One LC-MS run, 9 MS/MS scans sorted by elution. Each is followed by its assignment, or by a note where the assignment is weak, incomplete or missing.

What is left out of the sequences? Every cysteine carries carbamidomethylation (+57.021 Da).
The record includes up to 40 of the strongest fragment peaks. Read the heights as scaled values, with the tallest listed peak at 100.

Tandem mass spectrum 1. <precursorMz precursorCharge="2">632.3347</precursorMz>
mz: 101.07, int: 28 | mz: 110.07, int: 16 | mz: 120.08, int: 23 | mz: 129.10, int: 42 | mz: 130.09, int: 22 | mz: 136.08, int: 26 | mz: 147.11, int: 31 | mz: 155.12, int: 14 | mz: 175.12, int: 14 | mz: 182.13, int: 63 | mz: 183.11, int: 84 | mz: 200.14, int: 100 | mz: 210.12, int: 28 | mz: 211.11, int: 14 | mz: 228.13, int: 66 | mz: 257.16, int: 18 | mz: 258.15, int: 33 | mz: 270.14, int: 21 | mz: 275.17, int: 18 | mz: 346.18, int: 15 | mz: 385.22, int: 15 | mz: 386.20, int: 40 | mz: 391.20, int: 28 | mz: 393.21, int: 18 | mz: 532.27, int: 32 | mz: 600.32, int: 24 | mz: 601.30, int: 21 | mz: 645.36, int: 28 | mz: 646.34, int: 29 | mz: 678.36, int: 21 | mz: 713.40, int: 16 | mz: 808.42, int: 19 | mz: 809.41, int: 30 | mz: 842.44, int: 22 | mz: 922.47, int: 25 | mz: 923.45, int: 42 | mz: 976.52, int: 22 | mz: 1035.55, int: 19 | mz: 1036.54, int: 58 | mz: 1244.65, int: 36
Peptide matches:
1) QVLN[+0.9840]YLEQQK (confidence 80%)
2) QVLNYLEQQK isolated at M+1 (confidence 15%)
From protein: Flagellar filament outer layer protein (flaA, A0A0B7GZY3); Neutral mass: 1262.655 Da
Ions assigned (first sequence):
mz: 101.07, int: 28 [a1] | mz: 110.07, int: 16 [?] | mz: 120.08, int: 23 [?] | mz: 129.10, int: 42 [y1-H2O] | mz: 130.09, int: 22 [y1-NH3] | mz: 136.08, int: 26 [imm Y] | mz: 147.11, int: 31 [y1] | mz: 155.12, int: 14 [?] | mz: 175.12, int: 14 [?] | mz: 182.13, int: 63 [?] | mz: 183.11, int: 84 [?] | mz: 200.14, int: 100 [a2] | mz: 210.12, int: 28 [b2-H2O] | mz: 211.11, int: 14 [b2-NH3] | mz: 228.13, int: 66 [b2] | mz: 257.16, int: 18 [y2-H2O] | mz: 258.15, int: 33 [y2-NH3] | mz: 270.14, int: 21 [?] | mz: 275.17, int: 18 [y2] | mz: 346.18, int: 15 [?] | mz: 385.22, int: 15 [y3-H2O] | mz: 386.20, int: 40 [y3-NH3] | mz: 391.20, int: 28 [?] | mz: 393.21, int: 18 [?] | mz: 532.27, int: 32 [y4] | mz: 600.32, int: 24 [?] | mz: 601.30, int: 21 [b5-H2O] | mz: 645.36, int: 28 [y5] | mz: 646.34, int: 29 [?] | mz: 678.36, int: 21 [?] | mz: 713.40, int: 16 [?] | mz: 808.42, int: 19 [y6] | mz: 809.41, int: 30 [?] | mz: 842.44, int: 22 [?] | mz: 922.47, int: 25 [?] | mz: 923.45, int: 42 [y7] | mz: 976.52, int: 22 [?] | mz: 1035.55, int: 19 [?] | mz: 1036.54, int: 58 [y8] | mz: 1244.65, int: 36 [?]

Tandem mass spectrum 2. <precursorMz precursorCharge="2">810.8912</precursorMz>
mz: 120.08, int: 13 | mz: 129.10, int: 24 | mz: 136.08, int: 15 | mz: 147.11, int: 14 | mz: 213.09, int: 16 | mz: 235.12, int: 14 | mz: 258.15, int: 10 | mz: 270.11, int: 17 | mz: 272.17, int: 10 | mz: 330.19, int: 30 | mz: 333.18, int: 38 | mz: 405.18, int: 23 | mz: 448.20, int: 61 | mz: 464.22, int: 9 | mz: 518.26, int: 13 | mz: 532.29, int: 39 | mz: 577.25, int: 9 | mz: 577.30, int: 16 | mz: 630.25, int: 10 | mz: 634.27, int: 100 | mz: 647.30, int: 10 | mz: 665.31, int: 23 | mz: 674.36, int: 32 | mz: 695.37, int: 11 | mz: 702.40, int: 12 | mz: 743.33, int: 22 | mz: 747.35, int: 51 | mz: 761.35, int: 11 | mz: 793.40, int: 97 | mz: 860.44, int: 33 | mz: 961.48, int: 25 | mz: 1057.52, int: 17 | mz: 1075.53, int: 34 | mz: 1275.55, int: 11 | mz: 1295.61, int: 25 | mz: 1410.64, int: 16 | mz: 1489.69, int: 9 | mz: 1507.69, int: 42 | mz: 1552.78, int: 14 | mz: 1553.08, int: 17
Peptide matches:
1) LPDGYNTLIGEN[+0.9840]GEK (confidence 99%)
Elemental formula: C70H109N17O27; From protein: ABC transporter ATP-binding protein (FUT82_14275, A0A0B7GXR8); Neutral mass: 1619.768 Da; Stretches of unproven order: G4-Y5, G13-E14
Ions assigned:
mz: 120.08, int: 13 [?] | mz: 129.10, int: 24 [y1-H2O] | mz: 136.08, int: 15 [imm Y] | mz: 147.11, int: 14 [y1] | mz: 213.09, int: 16 [internal PD] | mz: 235.12, int: 14 [?] | mz: 258.15, int: 10 [y2-H2O] | mz: 270.11, int: 17 [internal PDG] | mz: 272.17, int: 10 [?] | mz: 330.19, int: 30 [?] | mz: 333.18, int: 38 [y3] | mz: 405.18, int: 23 [?] | mz: 448.20, int: 61 [y4] | mz: 464.22, int: 9 [?] | mz: 518.26, int: 13 [?] | mz: 532.29, int: 39 [?] | mz: 577.25, int: 9 [y5] | mz: 577.30, int: 16 [?] | mz: 630.25, int: 10 [?] | mz: 634.27, int: 100 [y6] | mz: 647.30, int: 10 [?] | mz: 665.31, int: 23 [?] | mz: 674.36, int: 32 [?] | mz: 695.37, int: 11 [?] | mz: 702.40, int: 12 [?] | mz: 743.33, int: 22 [b7-H2O] | mz: 747.35, int: 51 [y7] | mz: 761.35, int: 11 [b7] | mz: 793.40, int: 97 [?] | mz: 860.44, int: 33 [y8] | mz: 961.48, int: 25 [y9] | mz: 1057.52, int: 17 [y10-H2O] | mz: 1075.53, int: 34 [y10] | mz: 1275.55, int: 11 [?] | mz: 1295.61, int: 25 [y12] | mz: 1410.64, int: 16 [y13] | mz: 1489.69, int: 9 [y14-H2O] | mz: 1507.69, int: 42 [y14] | mz: 1552.78, int: 14 [?] | mz: 1553.08, int: 17 [?]

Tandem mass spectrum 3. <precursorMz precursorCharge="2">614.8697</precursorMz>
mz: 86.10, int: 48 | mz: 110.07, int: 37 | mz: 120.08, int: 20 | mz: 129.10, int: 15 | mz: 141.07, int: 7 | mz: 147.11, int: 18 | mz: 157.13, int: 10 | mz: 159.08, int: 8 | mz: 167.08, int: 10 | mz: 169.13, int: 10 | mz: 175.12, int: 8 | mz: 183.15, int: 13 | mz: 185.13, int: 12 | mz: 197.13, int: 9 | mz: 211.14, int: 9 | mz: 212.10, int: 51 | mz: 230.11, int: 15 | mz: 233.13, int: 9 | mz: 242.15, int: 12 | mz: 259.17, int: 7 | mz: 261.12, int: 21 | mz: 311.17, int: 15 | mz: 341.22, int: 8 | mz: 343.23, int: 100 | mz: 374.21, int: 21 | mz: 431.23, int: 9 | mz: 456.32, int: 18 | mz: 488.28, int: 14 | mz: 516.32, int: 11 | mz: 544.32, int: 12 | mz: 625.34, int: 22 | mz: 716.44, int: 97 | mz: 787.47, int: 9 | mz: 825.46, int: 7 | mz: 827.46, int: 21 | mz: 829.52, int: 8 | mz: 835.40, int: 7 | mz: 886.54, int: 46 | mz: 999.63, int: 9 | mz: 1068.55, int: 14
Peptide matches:
1) ASALGLPYLPVK (confidence 99%)
Elemental formula: C59H97N13O15; Neutral mass: 1227.725 Da; Stretches of unproven order: A1-S2, P7-Y8, P10-V11
Ions assigned:
mz: 86.10, int: 48 [imm L/I] | mz: 110.07, int: 37 [?] | mz: 120.08, int: 20 [?] | mz: 129.10, int: 15 [y1-H2O] | mz: 141.07, int: 7 [b2-H2O] | mz: 147.11, int: 18 [y1] | mz: 157.13, int: 10 [internal AL-CO] | mz: 159.08, int: 8 [b2] | mz: 167.08, int: 10 [?] | mz: 169.13, int: 10 [internal PV-CO] | mz: 175.12, int: 8 [?] | mz: 183.15, int: 13 [internal LP-CO] | mz: 185.13, int: 12 [internal AL] | mz: 197.13, int: 9 [internal PV] | mz: 211.14, int: 9 [internal LP] | mz: 212.10, int: 51 [b3-H2O] | mz: 230.11, int: 15 [b3] | mz: 233.13, int: 9 [internal PY-CO] | mz: 242.15, int: 12 [internal ALG] | mz: 259.17, int: 7 [?] | mz: 261.12, int: 21 [internal PY] | mz: 311.17, int: 15 [?] | mz: 341.22, int: 8 [?] | mz: 343.23, int: 100 [y3] | mz: 374.21, int: 21 [internal LPY] | mz: 431.23, int: 9 [internal GLPY] | mz: 456.32, int: 18 [y4] | mz: 488.28, int: 14 [?] | mz: 516.32, int: 11 [?] | mz: 544.32, int: 12 [?] | mz: 625.34, int: 22 [?] | mz: 716.44, int: 97 [y6] | mz: 787.47, int: 9 [?] | mz: 825.46, int: 7 [?] | mz: 827.46, int: 21 [?] | mz: 829.52, int: 8 [y7] | mz: 835.40, int: 7 [?] | mz: 886.54, int: 46 [y8] | mz: 999.63, int: 9 [y9] | mz: 1068.55, int: 14 [?]

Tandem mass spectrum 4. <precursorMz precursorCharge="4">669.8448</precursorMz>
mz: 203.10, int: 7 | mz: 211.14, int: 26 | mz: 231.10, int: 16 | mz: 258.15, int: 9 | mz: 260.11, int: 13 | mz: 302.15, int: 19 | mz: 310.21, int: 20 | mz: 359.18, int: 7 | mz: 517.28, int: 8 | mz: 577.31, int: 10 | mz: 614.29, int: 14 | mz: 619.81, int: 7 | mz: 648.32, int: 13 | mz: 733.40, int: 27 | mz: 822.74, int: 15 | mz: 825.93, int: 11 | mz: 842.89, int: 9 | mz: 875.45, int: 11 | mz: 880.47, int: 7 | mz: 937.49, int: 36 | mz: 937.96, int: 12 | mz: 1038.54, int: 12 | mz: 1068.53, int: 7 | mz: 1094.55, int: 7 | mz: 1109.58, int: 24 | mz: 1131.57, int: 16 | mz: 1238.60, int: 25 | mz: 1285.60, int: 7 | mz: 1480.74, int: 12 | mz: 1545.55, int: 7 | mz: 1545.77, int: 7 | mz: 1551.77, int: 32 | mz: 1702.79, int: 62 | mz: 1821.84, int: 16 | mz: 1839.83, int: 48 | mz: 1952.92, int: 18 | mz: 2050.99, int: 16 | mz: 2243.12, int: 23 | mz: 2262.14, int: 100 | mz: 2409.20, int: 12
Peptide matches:
1) IPGFPIVLHGSSSVPIEYVQEIEK + a calcium ion in place of two protons (+37.947 Da) (site open) (confidence 40%)
2) something else (confidence 60%)
Neutral mass: 2675.350 Da
Ions assigned:
mz: 203.10, int: 7 [?] | mz: 211.14, int: 26 [b2] | mz: 231.10, int: 16 [?] | mz: 258.15, int: 9 [y2-H2O] | mz: 260.11, int: 13 [?] | mz: 302.15, int: 19 [internal PGF] | mz: 310.21, int: 20 [internal PIV] | mz: 359.18, int: 7 [?] | mz: 517.28, int: 8 [?] | mz: 577.31, int: 10 [?] | mz: 614.29, int: 14 [?] | mz: 619.81, int: 7 [?] | mz: 648.32, int: 13 [?] | mz: 733.40, int: 27 [?] | mz: 822.74, int: 15 [y22+++] | mz: 825.93, int: 11 [?] | mz: 842.89, int: 9 [y15-H2O++] | mz: 875.45, int: 11 [?] | mz: 880.47, int: 7 [?] | mz: 937.49, int: 36 [?] | mz: 937.96, int: 12 [?] | mz: 1038.54, int: 12 [?] | mz: 1068.53, int: 7 [?] | mz: 1094.55, int: 7 [?] | mz: 1109.58, int: 24 [?] | mz: 1131.57, int: 16 [y20++] | mz: 1238.60, int: 25 [?] | mz: 1285.60, int: 7 [y10] | mz: 1480.74, int: 12 [?] | mz: 1545.55, int: 7 [?] | mz: 1545.77, int: 7 [?] | mz: 1551.77, int: 32 [?] | mz: 1702.79, int: 62 [y15] | mz: 1821.84, int: 16 [y16-H2O] | mz: 1839.83, int: 48 [y16] | mz: 1952.92, int: 18 [y17] | mz: 2050.99, int: 16 [?] | mz: 2243.12, int: 23 [?] | mz: 2262.14, int: 100 [y20] | mz: 2409.20, int: 12 [y21]

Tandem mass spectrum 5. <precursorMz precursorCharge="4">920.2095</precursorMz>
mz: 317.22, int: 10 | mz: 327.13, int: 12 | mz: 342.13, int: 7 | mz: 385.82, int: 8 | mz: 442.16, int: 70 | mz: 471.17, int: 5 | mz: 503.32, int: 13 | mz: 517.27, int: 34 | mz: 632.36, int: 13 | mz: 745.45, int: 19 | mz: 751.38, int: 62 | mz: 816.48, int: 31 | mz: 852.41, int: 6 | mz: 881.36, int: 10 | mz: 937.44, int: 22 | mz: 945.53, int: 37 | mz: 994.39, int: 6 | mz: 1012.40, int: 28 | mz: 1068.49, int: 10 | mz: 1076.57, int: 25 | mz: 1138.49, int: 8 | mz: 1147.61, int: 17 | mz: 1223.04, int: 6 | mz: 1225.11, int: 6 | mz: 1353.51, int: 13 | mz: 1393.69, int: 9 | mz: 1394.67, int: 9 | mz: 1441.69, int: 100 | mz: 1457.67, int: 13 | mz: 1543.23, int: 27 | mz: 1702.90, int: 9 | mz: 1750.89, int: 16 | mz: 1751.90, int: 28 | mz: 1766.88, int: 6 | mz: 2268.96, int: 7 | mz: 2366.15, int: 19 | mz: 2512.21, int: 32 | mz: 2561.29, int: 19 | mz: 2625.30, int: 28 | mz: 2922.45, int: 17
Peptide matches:
1) SLIPDNDPTVLFTTAGM[+15.9949]HPLVPYLMGEPHPSGTR isolated at M+1 (confidence 85%)
2) something else (confidence 15%)
Elemental formula: C164H254N42O50S2; From protein: Alanine--tRNA ligase (alaS, A0A0B7GYM9); Neutral mass: 3676.809 Da (M+1 peak); Stretches of unproven order: S1-D7, T9-V10, F12-H18, P19-V21, P22-L24, G26-E27, P28-H29, P30-R34
Ions assigned:
mz: 317.22, int: 10 [?] | mz: 327.13, int: 12 [internal PDN] | mz: 342.13, int: 7 [?] | mz: 385.82, int: 8 [?] | mz: 442.16, int: 70 [internal PDND] | mz: 471.17, int: 5 [?] | mz: 503.32, int: 13 [?] | mz: 517.27, int: 34 [y5] | mz: 632.36, int: 13 [?] | mz: 745.45, int: 19 [?] | mz: 751.38, int: 62 [y7] | mz: 816.48, int: 31 [?] | mz: 852.41, int: 6 [b8] | mz: 881.36, int: 10 [?] | mz: 937.44, int: 22 [y9] | mz: 945.53, int: 37 [?] | mz: 994.39, int: 6 [?] | mz: 1012.40, int: 28 [?] | mz: 1068.49, int: 10 [y10] | mz: 1076.57, int: 25 [?] | mz: 1138.49, int: 8 [?] | mz: 1147.61, int: 17 [b11-H2O] | mz: 1223.04, int: 6 [?] | mz: 1225.11, int: 6 [?] | mz: 1353.51, int: 13 [?] | mz: 1393.69, int: 9 [?] | mz: 1394.67, int: 9 [?] | mz: 1441.69, int: 100 [y13] | mz: 1457.67, int: 13 [?] | mz: 1543.23, int: 27 [?] | mz: 1702.90, int: 9 [?] | mz: 1750.89, int: 16 [y16] | mz: 1751.90, int: 28 [y16 isotope] | mz: 1766.88, int: 6 [?] | mz: 2268.96, int: 7 [?] | mz: 2366.15, int: 19 [?] | mz: 2512.21, int: 32 [y23] | mz: 2561.29, int: 19 [y24-CH4SO] | mz: 2625.30, int: 28 [y24] | mz: 2922.45, int: 17 [y27]

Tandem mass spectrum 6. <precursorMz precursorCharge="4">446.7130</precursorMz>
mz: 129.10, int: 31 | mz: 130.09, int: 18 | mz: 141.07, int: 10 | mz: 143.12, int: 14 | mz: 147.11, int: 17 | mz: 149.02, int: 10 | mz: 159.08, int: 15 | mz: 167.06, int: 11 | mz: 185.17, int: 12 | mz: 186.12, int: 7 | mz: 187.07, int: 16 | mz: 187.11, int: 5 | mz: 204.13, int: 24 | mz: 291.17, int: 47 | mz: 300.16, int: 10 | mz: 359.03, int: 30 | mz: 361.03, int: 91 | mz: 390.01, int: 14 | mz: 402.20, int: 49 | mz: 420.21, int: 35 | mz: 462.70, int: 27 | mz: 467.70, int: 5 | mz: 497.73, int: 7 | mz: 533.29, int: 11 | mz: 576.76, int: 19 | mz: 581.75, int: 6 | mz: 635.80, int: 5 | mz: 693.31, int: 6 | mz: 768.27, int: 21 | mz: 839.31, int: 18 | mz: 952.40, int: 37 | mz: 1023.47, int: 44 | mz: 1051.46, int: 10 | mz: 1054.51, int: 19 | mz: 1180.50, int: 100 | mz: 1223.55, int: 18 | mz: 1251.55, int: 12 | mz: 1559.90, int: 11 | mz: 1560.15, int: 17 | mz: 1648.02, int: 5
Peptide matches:
1) GELVDTDALVEALESGK and a calcium ion in place of two protons (+37.947 Da), position not fixed by the fragments (confidence 90%)
Neutral mass: 1782.823 Da
Ions assigned:
mz: 129.10, int: 31 [y1-H2O] | mz: 130.09, int: 18 [y1-NH3] | mz: 141.07, int: 10 [?] | mz: 143.12, int: 14 [?] | mz: 147.11, int: 17 [y1] | mz: 149.02, int: 10 [?] | mz: 159.08, int: 15 [a2] | mz: 167.06, int: 11 [?] | mz: 185.17, int: 12 [?] | mz: 186.12, int: 7 [y2-H2O] | mz: 187.07, int: 16 [b2] | mz: 187.11, int: 5 [y2-NH3] | mz: 204.13, int: 24 [y2] | mz: 291.17, int: 47 [y3] | mz: 300.16, int: 10 [b3] | mz: 359.03, int: 30 [?] | mz: 361.03, int: 91 [?] | mz: 390.01, int: 14 [?] | mz: 402.20, int: 49 [y4-H2O] | mz: 420.21, int: 35 [y4] | mz: 462.70, int: 27 [?] | mz: 467.70, int: 5 [?] | mz: 497.73, int: 7 [?] | mz: 533.29, int: 11 [y5] | mz: 576.76, int: 19 [y11-NH3++] | mz: 581.75, int: 6 [?] | mz: 635.80, int: 5 [y12++] | mz: 693.31, int: 6 [y13++] | mz: 768.27, int: 21 [b7] | mz: 839.31, int: 18 [b8] | mz: 952.40, int: 37 [b9] | mz: 1023.47, int: 44 [a10] | mz: 1051.46, int: 10 [b10] | mz: 1054.51, int: 19 [?] | mz: 1180.50, int: 100 [b11] | mz: 1223.55, int: 18 [a12] | mz: 1251.55, int: 12 [b12] | mz: 1559.90, int: 11 [?] | mz: 1560.15, int: 17 [?] | mz: 1648.02, int: 5 [?]

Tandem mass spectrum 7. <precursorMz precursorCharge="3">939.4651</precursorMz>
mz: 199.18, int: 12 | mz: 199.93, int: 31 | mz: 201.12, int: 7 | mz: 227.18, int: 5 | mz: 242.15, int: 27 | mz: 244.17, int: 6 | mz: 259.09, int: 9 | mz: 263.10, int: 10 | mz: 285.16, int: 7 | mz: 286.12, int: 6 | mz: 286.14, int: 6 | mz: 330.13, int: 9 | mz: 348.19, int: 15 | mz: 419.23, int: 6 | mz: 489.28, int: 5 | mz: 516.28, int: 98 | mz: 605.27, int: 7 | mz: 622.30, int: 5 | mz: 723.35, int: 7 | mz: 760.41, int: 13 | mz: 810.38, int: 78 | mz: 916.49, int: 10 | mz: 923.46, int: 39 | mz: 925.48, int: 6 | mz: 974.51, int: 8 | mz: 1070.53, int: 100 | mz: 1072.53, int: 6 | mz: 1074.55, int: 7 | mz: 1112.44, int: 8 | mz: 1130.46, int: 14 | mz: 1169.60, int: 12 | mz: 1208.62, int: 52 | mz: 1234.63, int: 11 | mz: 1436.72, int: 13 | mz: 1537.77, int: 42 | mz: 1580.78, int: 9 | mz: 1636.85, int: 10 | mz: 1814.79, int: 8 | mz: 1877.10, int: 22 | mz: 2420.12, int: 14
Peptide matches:
1) IIGFYDTCCIIGLTGSQGVMIPASNK isolated at M+1 (confidence 75%)
2) IIGFYDTCCIIGLTGSQ[+0.9840]GVMIPASNK (confidence 10%)
The 1 Da shift has two readings: isotope or deamidation.
Neutral mass: 2815.373 Da (M+1 peak)
Ions assigned (first sequence):
mz: 199.18, int: 12 [a2] | mz: 199.93, int: 31 [?] | mz: 201.12, int: 7 [?] | mz: 227.18, int: 5 [b2] | mz: 242.15, int: 27 [?] | mz: 244.17, int: 6 [?] | mz: 259.09, int: 9 [?] | mz: 263.10, int: 10 [?] | mz: 285.16, int: 7 [internal QGV] | mz: 286.12, int: 6 [?] | mz: 286.14, int: 6 [?] | mz: 330.13, int: 9 [?] | mz: 348.19, int: 15 [y3] | mz: 419.23, int: 6 [y4] | mz: 489.28, int: 5 [?] | mz: 516.28, int: 98 [y5] | mz: 605.27, int: 7 [?] | mz: 622.30, int: 5 [?] | mz: 723.35, int: 7 [?] | mz: 760.41, int: 13 [y7] | mz: 810.38, int: 78 [?] | mz: 916.49, int: 10 [y9] | mz: 923.46, int: 39 [?] | mz: 925.48, int: 6 [?] | mz: 974.51, int: 8 [?] | mz: 1070.53, int: 100 [?] | mz: 1072.53, int: 6 [?] | mz: 1074.55, int: 7 [?] | mz: 1112.44, int: 8 [?] | mz: 1130.46, int: 14 [b9] | mz: 1169.60, int: 12 [?] | mz: 1208.62, int: 52 [?] | mz: 1234.63, int: 11 [?] | mz: 1436.72, int: 13 [?] | mz: 1537.77, int: 42 [?] | mz: 1580.78, int: 9 [?] | mz: 1636.85, int: 10 [?] | mz: 1814.79, int: 8 [?] | mz: 1877.10, int: 22 [?] | mz: 2420.12, int: 14 [?]

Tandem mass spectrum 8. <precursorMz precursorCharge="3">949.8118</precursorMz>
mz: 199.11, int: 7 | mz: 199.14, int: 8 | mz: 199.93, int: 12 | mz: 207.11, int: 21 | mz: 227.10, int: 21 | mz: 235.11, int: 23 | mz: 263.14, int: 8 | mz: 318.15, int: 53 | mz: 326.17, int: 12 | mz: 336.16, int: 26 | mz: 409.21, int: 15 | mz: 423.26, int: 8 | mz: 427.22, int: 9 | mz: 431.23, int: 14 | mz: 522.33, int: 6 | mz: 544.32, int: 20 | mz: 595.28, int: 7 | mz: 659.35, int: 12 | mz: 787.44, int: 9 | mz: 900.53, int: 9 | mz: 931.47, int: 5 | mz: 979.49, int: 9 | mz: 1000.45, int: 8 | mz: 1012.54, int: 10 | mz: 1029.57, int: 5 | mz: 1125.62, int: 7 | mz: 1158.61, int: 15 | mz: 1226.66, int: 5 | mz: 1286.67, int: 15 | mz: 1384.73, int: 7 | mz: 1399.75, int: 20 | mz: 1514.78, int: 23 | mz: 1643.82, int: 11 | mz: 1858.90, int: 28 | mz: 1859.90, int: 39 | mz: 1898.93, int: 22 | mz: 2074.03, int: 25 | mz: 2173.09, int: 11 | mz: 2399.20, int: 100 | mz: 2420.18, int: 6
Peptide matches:
1) SFTIPEVTISEEDIQEELKDIQQR (confidence 99%)
Elemental formula: C123H199N31O46; From protein: Trigger factor (tig, A0AAE6M8H5); Neutral mass: 2846.414 Da; Stretches of unproven order: S1-F2, P5-E6, T8-I9, S10-E11, Q22-R24
Ions assigned:
mz: 199.11, int: 7 [internal PE-CO] | mz: 199.14, int: 8 [?] | mz: 199.93, int: 12 [?] | mz: 207.11, int: 21 [a2] | mz: 227.10, int: 21 [internal PE] | mz: 235.11, int: 23 [b2] | mz: 263.14, int: 8 [?] | mz: 318.15, int: 53 [b3-H2O] | mz: 326.17, int: 12 [internal PEV] | mz: 336.16, int: 26 [b3] | mz: 409.21, int: 15 [?] | mz: 423.26, int: 8 [?] | mz: 427.22, int: 9 [internal PEVT] | mz: 431.23, int: 14 [y3] | mz: 522.33, int: 6 [?] | mz: 544.32, int: 20 [y4] | mz: 595.28, int: 7 [?] | mz: 659.35, int: 12 [y5] | mz: 787.44, int: 9 [y6] | mz: 900.53, int: 9 [y7] | mz: 931.47, int: 5 [?] | mz: 979.49, int: 9 [?] | mz: 1000.45, int: 8 [?] | mz: 1012.54, int: 10 [y8-NH3] | mz: 1029.57, int: 5 [y8] | mz: 1125.62, int: 7 [?] | mz: 1158.61, int: 15 [y9] | mz: 1226.66, int: 5 [?] | mz: 1286.67, int: 15 [y10] | mz: 1384.73, int: 7 [?] | mz: 1399.75, int: 20 [y11] | mz: 1514.78, int: 23 [y12] | mz: 1643.82, int: 11 [y13] | mz: 1858.90, int: 28 [?] | mz: 1859.90, int: 39 [y15] | mz: 1898.93, int: 22 [?] | mz: 2074.03, int: 25 [y17] | mz: 2173.09, int: 11 [y18] | mz: 2399.20, int: 100 [y20] | mz: 2420.18, int: 6 [?]

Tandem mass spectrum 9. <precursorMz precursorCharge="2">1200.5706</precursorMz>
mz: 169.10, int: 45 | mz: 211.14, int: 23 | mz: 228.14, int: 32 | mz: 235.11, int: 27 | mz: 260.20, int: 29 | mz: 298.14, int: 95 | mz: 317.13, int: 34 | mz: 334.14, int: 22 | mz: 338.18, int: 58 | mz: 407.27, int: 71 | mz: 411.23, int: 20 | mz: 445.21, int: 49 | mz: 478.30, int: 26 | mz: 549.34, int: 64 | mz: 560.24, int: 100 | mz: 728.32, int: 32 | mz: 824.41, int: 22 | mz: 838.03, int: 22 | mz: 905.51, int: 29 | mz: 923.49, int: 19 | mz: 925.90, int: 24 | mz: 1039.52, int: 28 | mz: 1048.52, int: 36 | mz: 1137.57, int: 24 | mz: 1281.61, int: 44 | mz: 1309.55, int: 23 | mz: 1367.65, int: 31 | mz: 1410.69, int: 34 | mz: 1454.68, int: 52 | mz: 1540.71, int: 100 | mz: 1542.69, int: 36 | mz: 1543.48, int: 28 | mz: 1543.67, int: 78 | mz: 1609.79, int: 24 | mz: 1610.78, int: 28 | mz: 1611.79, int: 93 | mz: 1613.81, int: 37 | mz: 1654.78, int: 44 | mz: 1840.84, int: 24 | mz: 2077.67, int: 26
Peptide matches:
1) IPAEFDSVMQCTDENIAAFIK isolated at M+1 (confidence 90%)
Elemental formula: C105H163N25O35S2; Neutral mass: 2399.127 Da (M+1 peak); Stretches of unproven order: I1-P2, A3-E4, F5-V8, M9-Q10, C11-D13, E14-I16, I20-K21
Ions assigned:
mz: 169.10, int: 45 [?] | mz: 211.14, int: 23 [b2] | mz: 228.14, int: 32 [?] | mz: 235.11, int: 27 [?] | mz: 260.20, int: 29 [y2] | mz: 298.14, int: 95 [internal PAE] | mz: 317.13, int: 34 [?] | mz: 334.14, int: 22 [?] | mz: 338.18, int: 58 [?] | mz: 407.27, int: 71 [y3] | mz: 411.23, int: 20 [b4] | mz: 445.21, int: 49 [internal PAEF] | mz: 478.30, int: 26 [y4] | mz: 549.34, int: 64 [y5] | mz: 560.24, int: 100 [internal PAEFD] | mz: 728.32, int: 32 [?] | mz: 824.41, int: 22 [?] | mz: 838.03, int: 22 [?] | mz: 905.51, int: 29 [y8] | mz: 923.49, int: 19 [?] | mz: 925.90, int: 24 [?] | mz: 1039.52, int: 28 [?] | mz: 1048.52, int: 36 [?] | mz: 1137.57, int: 24 [?] | mz: 1281.61, int: 44 [y11] | mz: 1309.55, int: 23 [?] | mz: 1367.65, int: 31 [?] | mz: 1410.69, int: 34 [?] | mz: 1454.68, int: 52 [?] | mz: 1540.71, int: 100 [y13] | mz: 1542.69, int: 36 [?] | mz: 1543.48, int: 28 [?] | mz: 1543.67, int: 78 [?] | mz: 1609.79, int: 24 [?] | mz: 1610.78, int: 28 [?] | mz: 1611.79, int: 93 [?] | mz: 1613.81, int: 37 [?] | mz: 1654.78, int: 44 [?] | mz: 1840.84, int: 24 [?] | mz: 2077.67, int: 26 [?]

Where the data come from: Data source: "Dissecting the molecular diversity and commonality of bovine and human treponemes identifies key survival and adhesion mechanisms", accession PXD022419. The sample: organism: Treponema phagedenis; material: cell pellet. The protease here was trypsin. Instrument | Q Exactive.